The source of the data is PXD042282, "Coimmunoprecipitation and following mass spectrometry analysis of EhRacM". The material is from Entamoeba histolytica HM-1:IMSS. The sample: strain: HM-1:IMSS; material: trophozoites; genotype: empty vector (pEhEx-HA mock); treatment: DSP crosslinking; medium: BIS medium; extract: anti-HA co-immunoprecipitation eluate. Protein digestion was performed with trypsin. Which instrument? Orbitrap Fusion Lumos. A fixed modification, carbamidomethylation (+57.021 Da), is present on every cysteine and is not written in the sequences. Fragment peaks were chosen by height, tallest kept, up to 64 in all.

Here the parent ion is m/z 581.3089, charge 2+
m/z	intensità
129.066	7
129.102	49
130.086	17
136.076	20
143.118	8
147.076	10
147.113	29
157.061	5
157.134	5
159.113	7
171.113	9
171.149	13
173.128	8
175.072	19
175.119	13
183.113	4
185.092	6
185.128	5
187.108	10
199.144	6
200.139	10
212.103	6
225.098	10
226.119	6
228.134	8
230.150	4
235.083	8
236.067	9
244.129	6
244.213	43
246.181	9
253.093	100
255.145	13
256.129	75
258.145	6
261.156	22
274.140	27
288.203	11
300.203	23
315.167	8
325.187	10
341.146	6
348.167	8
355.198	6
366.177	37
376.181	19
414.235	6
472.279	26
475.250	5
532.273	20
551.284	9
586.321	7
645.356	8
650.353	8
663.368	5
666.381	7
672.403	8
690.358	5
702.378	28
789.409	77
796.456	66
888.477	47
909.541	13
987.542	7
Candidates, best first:
  SSVVSGLGVDNK (secure)
Modifications: none; Formula: C48H84N14O19; Calculated mass: 1160.6037 Da; Mass error: -0.4 ppm; Share of listed intensity explained: 46%; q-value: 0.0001; Protein match: Leucine-rich repeat and death domain-containing protein 1 (EHI_024640, C4M0K6); Taxon: Entamoeba histolytica; Neutral mass: 1160.603 Da; Order taken from the database: none
Peak identities: y1-H2O at 129.102, y1-NH3 at 130.086, a2 at 147.076, y1 at 147.113, b2-H2O at 157.061, b2 at 175.072, internal GLG at 228.134, y2-NH3 at 244.129, b3-H2O at 256.129, internal SGL at 258.145, y2 at 261.156, b3 at 274.140, internal SGLG at 315.167, b4-H2O at 355.198, y3 at 376.181, y4 at 475.250, y5 at 532.273, y6 at 645.356, y7 at 702.378, y8 at 789.409, y9 at 888.477, y10 at 987.542
Probable second peptide in the scan: DHLPINPEVK/2 at m/z 581.32, with y2 at 246.181, b2 at 253.093, b3 at 366.177, y4 at 472.279, y5 at 586.321, b6 at 690.358, y7 at 796.456, y8 at 909.541